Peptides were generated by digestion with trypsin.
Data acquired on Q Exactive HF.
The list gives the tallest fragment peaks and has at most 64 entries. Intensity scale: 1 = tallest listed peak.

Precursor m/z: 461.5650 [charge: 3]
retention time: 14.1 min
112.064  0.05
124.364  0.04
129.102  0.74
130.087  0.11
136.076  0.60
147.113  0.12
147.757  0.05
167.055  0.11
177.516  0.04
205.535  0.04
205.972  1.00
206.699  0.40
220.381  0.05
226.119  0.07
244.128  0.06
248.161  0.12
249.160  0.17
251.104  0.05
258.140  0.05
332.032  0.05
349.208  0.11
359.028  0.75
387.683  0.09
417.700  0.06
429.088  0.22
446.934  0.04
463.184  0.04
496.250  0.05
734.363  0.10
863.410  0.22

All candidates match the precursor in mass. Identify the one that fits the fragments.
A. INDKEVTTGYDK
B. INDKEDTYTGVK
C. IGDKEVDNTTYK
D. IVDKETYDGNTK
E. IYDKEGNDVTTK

Result: E, IYDKEGNDVTTK. Series b and y, matched ions: 1 for A, 1 for B, 1 for C, 2 for D and 6 for E.

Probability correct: 99%
Fragment annotation: {"y1": 147.113, "y2": 248.161, "y3": 349.208, "y7": 734.363, "y8": 863.410, "y9^2+": 496.250, "y1-H2O": 129.102, "y1-NH3": 130.087, "a2": 249.160, "immonium Y": 136.076}